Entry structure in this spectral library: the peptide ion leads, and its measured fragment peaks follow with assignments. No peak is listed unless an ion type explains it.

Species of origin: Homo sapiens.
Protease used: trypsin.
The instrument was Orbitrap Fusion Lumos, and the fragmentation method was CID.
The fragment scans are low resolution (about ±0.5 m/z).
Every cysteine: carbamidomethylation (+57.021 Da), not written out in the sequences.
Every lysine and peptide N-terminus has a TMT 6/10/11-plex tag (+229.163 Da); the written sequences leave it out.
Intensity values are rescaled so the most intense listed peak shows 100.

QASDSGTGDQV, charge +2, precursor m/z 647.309
1048.44 (17.8) "b9"
1030.49 (3.6) "b9-H2O"
936.39 (2.8) "y10"
933.52 (8.8) "b8"
877.37 (1.5) "b7 isotope"
876.44 (37.2) "b7"
865.44 (2.3) "y9"
858.41 (3.0) "b7-H2O"
778.33 (5.8) "y8"
775.37 (12.0) "b6"
719.34 (1.9) "b5 isotope"
718.30 (16.9) "b5"
663.37 (6.0) "y7"
638.34 (100.0) "p-H2O++"
631.32 (12.3) "b4"
613.36 (3.1) "b4-H2O"
603.24 (3.7) "a4"
576.31 (10.5) "y6"
519.26 (6.5) "y5"
429.26 (5.0) "b2"
418.18 (7.0) "y4"
400.18 (3.2) "y4-H2O"
358.32 (3.5) "b1"
246.14 (6.5) "y2"
228.15 (4.8) "y2-H2O"
Match confidence: 98%

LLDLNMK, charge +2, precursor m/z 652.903
963.69 (2.6) "y6 isotope"
962.57 (38.0) "y6"
929.55 (6.4) "b6"
850.48 (3.2) "y5 isotope"
849.51 (27.0) "y5"
798.59 (10.0) "b5"
735.40 (3.6) "y4 isotope"
734.47 (100.0) "y4"
717.41 (2.4) "y4-NH3"
684.52 (9.8) "b4"
644.11 (24.9) "p-H2O++"
621.48 (15.2) "y3"
572.24 (7.8) "b3 isotope"
571.40 (91.9) "b3"
507.34 (8.2) "y2"
489.27 (4.0) "y2-H2O"
456.38 (13.3) "b2"
377.20 (3.0) "y1 isotope"
376.28 (24.6) "y1"
343.29 (23.7) "b1"
315.22 (12.1) "a1"
Match confidence: 99%